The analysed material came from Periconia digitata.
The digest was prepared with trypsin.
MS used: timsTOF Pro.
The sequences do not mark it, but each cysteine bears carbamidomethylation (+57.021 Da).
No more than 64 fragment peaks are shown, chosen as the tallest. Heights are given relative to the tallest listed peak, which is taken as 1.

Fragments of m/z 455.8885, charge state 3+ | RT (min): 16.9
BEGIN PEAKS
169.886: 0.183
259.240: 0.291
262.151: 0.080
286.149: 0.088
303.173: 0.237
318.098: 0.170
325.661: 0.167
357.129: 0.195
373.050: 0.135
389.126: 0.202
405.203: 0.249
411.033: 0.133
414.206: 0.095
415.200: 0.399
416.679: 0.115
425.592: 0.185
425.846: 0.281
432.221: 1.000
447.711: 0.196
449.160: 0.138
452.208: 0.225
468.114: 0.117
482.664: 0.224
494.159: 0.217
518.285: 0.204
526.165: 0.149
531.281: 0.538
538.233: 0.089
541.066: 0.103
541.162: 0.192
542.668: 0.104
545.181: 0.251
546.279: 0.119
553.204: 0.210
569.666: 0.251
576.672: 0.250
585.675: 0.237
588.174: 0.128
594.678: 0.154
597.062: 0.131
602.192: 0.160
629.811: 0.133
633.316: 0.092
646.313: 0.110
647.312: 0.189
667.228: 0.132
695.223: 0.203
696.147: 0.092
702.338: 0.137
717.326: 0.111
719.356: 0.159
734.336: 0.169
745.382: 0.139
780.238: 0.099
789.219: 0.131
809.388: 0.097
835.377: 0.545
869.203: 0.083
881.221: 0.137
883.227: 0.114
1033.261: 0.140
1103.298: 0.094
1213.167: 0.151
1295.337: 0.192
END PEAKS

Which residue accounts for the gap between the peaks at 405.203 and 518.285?
The distance between the peaks is 113.082, which fits the residue mass of leucine or isoleucine (L/I), 113.084.

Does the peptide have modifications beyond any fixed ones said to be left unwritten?
None to report.

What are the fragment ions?
432.221: y3
835.377: b7
531.281: y4
415.200: y3-NH3
405.203: b3
303.173: y2
518.285: b4
702.338: b6-H2O
646.313: y5
414.206: y3-H2O
633.316: b5
286.149: y2-NH3

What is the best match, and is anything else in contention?
KFELDSDVEQR
How sure: secure

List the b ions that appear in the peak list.
b3, b4, b5 and b7.